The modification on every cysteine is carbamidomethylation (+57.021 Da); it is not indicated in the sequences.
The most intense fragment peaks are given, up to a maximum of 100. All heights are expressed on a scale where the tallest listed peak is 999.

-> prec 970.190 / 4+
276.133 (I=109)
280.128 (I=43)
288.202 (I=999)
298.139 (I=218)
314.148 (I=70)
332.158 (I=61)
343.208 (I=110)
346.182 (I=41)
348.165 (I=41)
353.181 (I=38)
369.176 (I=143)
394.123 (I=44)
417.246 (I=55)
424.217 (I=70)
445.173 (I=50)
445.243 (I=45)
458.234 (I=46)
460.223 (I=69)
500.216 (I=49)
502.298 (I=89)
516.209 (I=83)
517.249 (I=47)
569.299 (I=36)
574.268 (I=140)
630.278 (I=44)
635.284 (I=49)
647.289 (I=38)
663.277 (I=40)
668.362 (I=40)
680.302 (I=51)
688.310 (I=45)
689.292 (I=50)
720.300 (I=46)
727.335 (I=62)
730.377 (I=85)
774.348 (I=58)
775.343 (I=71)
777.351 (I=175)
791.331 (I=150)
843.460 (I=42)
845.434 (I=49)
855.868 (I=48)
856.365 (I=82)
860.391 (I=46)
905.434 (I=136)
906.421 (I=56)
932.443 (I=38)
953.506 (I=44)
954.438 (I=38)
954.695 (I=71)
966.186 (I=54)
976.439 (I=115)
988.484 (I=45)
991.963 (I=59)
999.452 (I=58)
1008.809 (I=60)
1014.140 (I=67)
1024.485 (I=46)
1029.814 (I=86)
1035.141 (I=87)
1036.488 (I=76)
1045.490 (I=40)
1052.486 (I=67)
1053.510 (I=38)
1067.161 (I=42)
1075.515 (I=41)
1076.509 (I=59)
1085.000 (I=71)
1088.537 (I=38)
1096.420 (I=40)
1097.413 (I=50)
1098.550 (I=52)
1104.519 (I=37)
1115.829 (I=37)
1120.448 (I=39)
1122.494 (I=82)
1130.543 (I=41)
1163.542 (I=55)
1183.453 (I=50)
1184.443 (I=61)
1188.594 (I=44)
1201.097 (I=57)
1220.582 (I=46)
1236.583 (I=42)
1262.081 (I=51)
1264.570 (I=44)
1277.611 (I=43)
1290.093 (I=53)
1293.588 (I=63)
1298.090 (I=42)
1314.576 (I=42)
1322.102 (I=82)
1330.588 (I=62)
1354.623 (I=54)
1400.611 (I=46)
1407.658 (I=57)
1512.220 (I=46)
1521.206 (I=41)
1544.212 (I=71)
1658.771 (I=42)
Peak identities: 280.128 is b3-H2O, 288.202 is y2, 298.139 is b3, 314.148 is internal-PSF-H2O, 332.158 is internal-PSF, 369.176 is b4, 445.173 is internal-PEAM[Oxidation], 445.243 is internal-PSFL, 502.298 is y4, 516.209 is b5, 635.284 is a6, 663.277 is b6, 720.300 is internal-PEAM[Oxidation]FQ, 727.335 is b7-CH4SO, 777.351 is y6, 791.331 is b7, 905.434 is y7, 988.484 is y8-CH4SO, 999.452 is y16^2+, 1029.814 is y27^3+, 1052.486 is y8, 1075.515 is y18-H2O^2+, 1122.494 is b10, 1163.542 is y20^2+, 1188.594 is y10-CH4SO, 1290.093 is y23-CH4SO^2+, 1293.588 is y22^2+, 1322.102 is y23^2+, 1512.220 is y27-CH4SO^2+, 1544.212 is y27^2+
Ranked matches:
#1 APEAM[Oxidation]FQPSFLGMESAGIHETTYNSIM[Oxidation]KCDVDIR (0.65)
#2 APEAM[Oxidation]FQPSFLGM[Oxidation]ESAGIHETTYNSIMKCDVDIR (0.20)
The doubt is over which residue is modified.
Source protein: Actin (Q9NC39)
Observed mass: 3876.731 Da

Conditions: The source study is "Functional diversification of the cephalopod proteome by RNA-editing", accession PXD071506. Species in the dataset: Homo sapiens and Doryteuthis pealeii. Enzymatic digestion was performed using trypsin. Spectra were acquired by HCD fragmentation; the instrument was Orbitrap Exploris 480.